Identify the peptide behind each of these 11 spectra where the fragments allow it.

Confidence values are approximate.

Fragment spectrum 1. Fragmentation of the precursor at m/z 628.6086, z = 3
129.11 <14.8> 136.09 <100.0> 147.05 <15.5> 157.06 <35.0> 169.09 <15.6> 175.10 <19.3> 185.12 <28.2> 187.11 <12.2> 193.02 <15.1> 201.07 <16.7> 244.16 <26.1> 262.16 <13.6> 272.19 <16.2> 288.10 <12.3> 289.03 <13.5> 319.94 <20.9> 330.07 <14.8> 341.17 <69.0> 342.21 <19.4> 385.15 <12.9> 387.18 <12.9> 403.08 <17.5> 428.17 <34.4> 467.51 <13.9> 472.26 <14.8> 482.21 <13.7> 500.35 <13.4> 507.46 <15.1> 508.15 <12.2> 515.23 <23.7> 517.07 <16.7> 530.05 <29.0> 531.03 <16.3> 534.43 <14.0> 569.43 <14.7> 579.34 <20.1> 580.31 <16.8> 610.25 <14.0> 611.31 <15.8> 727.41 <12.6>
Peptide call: SPSDLS(ph)PES(ph)PVLSSPPK
Reliability: 0.75
Measured neutral mass: 1882.804 Da
Fragment matches:
341.17 → y3
157.06 → a2
428.17 → y4
185.12 → b2
244.16 → y2
515.23 → y5
579.34 → b10^2
272.19 → b3
611.31 → y6-NH3
147.05 → y1
129.11 → y1-H2O
482.21 → b5-H2O
387.18 → b4
727.41 → y7

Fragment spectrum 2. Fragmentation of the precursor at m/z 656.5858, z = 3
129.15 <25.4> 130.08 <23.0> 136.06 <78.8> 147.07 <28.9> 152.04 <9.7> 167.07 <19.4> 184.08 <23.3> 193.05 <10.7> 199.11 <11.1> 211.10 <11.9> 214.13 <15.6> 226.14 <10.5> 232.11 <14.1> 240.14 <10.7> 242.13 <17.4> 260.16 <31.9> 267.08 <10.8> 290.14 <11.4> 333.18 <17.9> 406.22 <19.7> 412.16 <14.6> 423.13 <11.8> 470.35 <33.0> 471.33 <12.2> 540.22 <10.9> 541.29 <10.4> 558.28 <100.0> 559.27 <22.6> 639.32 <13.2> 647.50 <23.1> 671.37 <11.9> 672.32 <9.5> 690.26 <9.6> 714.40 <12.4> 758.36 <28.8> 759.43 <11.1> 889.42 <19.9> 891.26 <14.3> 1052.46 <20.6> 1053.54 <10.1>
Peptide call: none found
Measured neutral mass: 1966.736 Da

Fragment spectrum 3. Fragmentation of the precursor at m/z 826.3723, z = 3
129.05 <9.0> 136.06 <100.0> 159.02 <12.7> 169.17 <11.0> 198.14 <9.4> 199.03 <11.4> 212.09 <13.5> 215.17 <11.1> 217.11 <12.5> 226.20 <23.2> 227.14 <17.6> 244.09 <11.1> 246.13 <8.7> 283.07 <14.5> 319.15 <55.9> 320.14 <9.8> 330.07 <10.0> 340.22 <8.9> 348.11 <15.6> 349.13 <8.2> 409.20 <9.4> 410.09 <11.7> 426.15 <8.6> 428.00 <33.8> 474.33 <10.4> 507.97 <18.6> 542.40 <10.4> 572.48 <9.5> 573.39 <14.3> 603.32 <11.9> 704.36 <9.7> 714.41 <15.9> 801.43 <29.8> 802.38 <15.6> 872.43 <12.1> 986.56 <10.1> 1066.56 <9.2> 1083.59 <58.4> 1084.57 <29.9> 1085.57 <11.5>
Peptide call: no reliable match
Measured neutral mass: 2476.095 Da

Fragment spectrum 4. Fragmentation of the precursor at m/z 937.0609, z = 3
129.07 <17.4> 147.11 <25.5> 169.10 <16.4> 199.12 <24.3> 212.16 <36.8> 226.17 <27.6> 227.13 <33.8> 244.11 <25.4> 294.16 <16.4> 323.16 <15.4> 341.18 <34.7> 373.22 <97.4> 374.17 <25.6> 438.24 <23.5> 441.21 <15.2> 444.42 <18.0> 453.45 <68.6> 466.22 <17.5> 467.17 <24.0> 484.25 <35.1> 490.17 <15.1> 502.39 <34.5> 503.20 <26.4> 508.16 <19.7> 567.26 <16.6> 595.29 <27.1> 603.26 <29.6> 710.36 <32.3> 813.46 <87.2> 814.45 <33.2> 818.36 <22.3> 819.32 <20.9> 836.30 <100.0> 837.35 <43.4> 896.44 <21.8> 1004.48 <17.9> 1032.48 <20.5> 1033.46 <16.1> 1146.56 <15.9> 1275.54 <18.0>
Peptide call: not identified
Measured neutral mass: 2808.161 Da

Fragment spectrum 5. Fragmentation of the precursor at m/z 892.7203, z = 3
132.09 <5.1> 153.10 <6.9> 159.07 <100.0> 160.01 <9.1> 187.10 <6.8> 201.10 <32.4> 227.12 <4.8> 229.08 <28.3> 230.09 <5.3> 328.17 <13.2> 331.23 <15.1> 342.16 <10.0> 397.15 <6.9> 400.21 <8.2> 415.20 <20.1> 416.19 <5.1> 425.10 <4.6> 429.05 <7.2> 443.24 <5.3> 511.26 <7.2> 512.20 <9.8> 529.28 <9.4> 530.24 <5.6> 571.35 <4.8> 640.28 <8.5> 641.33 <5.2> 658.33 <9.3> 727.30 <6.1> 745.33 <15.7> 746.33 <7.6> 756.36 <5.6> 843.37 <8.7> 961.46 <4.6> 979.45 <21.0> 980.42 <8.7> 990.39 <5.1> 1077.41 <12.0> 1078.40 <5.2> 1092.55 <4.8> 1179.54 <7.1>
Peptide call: DLWPMVSPEDTQSLSFSEES(ph)PSK
Reliability: 0.98
Molecular formula: C113H171N26O45PS | Error: +1.5 ppm | Matched intensity: 74% | Bonds covered: 8 of 22 | Measured neutral mass: 2675.139 Da | Order not shown by the fragments: D1-L2, M5-L14, E18-S20, P21-K23
Fragment matches:
159.07 → W immonium
201.10 → a2
229.08 → b2
979.45 → y9-H3PO4
415.20 → b3
745.33 → y7-H3PO4
331.23 → y3
1077.41 → y9
512.20 → b4
529.28 → y5-H3PO4
658.33 → y6-H3PO4
843.37 → y7
980.42 → y9-H3PO4 M+1
400.21 → y4-H3PO4
746.33 → y7-H3PO4 M+1
1179.54 → y11-H3PO4
397.15 → b3-H2O
756.36 → y6
1078.40 → y9 M+1
416.19 → b3 M+1
990.39 → y8
1092.55 → y10-H3PO4

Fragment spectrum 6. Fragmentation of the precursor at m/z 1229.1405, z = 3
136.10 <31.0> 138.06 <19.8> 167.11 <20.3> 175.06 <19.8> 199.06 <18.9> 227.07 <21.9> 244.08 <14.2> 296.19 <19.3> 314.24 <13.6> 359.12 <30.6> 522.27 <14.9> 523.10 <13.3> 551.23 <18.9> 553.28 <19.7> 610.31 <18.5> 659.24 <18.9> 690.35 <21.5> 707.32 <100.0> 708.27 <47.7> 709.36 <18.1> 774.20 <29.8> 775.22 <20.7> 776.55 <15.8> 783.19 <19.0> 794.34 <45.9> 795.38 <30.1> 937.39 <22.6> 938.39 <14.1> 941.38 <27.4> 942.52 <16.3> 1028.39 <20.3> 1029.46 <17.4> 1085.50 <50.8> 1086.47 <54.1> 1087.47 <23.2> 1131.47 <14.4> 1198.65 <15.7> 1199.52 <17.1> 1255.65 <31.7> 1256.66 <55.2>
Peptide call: unidentified
Measured neutral mass: 3684.400 Da

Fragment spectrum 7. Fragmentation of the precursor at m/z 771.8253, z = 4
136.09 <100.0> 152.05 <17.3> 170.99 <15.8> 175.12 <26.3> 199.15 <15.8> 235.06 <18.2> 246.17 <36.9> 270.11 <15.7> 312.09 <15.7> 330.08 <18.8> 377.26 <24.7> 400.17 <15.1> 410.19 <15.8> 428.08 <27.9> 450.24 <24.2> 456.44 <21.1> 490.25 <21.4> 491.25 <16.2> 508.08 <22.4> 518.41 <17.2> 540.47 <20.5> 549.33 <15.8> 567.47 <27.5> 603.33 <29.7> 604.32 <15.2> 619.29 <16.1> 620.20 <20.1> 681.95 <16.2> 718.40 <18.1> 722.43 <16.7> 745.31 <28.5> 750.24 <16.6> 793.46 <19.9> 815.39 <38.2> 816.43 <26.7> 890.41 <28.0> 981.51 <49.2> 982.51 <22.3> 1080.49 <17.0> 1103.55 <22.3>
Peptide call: unassigned
Measured neutral mass: 3083.272 Da

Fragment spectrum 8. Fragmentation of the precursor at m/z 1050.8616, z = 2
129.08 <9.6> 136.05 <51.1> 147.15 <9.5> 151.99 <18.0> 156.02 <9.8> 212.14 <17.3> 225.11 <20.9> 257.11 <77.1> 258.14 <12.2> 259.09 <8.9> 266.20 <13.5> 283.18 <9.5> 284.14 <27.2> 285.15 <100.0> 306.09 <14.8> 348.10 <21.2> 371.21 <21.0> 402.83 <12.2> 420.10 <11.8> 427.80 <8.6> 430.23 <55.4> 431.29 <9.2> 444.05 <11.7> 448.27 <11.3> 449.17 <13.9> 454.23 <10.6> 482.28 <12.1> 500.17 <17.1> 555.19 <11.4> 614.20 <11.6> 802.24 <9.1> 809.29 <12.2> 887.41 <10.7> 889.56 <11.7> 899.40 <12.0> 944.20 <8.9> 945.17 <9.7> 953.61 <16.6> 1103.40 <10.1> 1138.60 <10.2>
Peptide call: HFYS(ph)S(ph)SESEEEEESHK
Reliability: 0.30
Other candidates: HFYS(ph)SS(ph)ESEEEEESHK 0.30; HFYSS(ph)S(ph)ESEEEEESHK 0.15; HFYS(ph)SSES(ph)EEEEESHK 0.05
The site of the modification is ambiguous.
Measured neutral mass: 2099.709 Da
Fragment matches under the best match:
285.15 → b2
257.11 → a2
430.23 → b3-H2O
136.05 → Y immonium
284.14 → y2
371.21 → y3
500.17 → y4
266.20 → y2-H2O
482.28 → y4-H2O
420.10 → a3
448.27 → b3
887.41 → y7
1103.40 → y9
129.08 → y1-H2O
147.15 → y1
431.29 → b3-H2O M+1

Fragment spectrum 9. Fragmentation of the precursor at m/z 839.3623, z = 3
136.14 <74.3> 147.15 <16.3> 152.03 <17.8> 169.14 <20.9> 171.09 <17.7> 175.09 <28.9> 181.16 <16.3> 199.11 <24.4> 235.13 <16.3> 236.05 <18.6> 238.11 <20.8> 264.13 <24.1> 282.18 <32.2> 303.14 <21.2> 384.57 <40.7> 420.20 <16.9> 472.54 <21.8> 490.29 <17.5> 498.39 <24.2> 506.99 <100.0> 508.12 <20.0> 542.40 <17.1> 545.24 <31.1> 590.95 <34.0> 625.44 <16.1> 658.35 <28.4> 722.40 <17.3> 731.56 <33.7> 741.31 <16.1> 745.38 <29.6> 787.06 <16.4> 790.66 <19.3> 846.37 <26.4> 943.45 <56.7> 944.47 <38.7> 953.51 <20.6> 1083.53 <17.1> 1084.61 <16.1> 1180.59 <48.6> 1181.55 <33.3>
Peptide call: unassigned
Measured neutral mass: 2515.065 Da

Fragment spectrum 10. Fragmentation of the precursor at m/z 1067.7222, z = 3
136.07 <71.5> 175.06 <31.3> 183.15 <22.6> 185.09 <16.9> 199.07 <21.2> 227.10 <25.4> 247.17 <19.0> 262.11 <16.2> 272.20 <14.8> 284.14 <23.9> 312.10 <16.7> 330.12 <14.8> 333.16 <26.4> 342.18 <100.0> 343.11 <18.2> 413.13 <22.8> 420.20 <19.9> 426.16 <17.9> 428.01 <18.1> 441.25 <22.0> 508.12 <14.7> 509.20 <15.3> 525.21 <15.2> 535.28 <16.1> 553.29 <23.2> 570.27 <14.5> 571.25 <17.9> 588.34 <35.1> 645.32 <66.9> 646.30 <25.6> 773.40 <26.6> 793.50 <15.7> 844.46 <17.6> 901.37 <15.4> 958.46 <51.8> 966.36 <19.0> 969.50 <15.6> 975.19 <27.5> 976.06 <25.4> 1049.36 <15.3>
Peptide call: no peptide assigned
Measured neutral mass: 3200.145 Da

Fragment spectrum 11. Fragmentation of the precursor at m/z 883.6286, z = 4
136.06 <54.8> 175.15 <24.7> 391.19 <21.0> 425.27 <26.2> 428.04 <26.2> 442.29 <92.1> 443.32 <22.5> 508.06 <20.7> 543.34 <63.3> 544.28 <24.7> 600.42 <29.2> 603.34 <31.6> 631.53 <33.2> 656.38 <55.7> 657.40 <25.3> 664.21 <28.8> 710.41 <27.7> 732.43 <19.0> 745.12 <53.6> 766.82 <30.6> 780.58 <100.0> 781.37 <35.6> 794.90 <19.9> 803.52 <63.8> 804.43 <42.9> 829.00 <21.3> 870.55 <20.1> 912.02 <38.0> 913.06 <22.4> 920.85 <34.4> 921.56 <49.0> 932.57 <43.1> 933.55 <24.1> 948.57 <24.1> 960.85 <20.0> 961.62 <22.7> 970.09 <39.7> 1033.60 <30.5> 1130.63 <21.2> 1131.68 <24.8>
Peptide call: FSRPDESSQNRDS(ph)APTT(ph)PTS(ph)PTEFLTPGLR
Reliability: 0.25
Other candidates: FSRPDES(ph)SQNRDSAPTT(ph)PTS(ph)PTEFLTPGLR 0.20; FSRPDESS(ph)QNRDSAPTT(ph)PTS(ph)PTEFLTPGLR 0.20
The site of the modification is ambiguous.
Measured neutral mass: 3530.485 Da
Fragment matches under the best match:
780.58 → b14-H3PO4^2
442.29 → y4
803.52 → y7
543.34 → y5
656.38 → y6
745.12 → b13-H3PO4^2
932.57 → y8
804.43 → y7 M+1
970.09 → b17-H3PO4^2
603.34 → b5
1033.60 → y9
600.42 → y11-H3PO4^2
710.41 → b12^2
425.27 → y4-NH3
657.40 → y6 M+1
544.28 → y5 M+1
175.15 → y1
933.55 → y8 M+1
443.32 → y4 M+1
829.00 → b15-H3PO4^2
1130.63 → y10
391.19 → b3
732.43 → b6

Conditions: Organism(s): Mus musculus. Instrument of acquisition: Orbitrap Fusion Lumos. Fragments were measured at unit resolution, so match them within 0.5 m/z.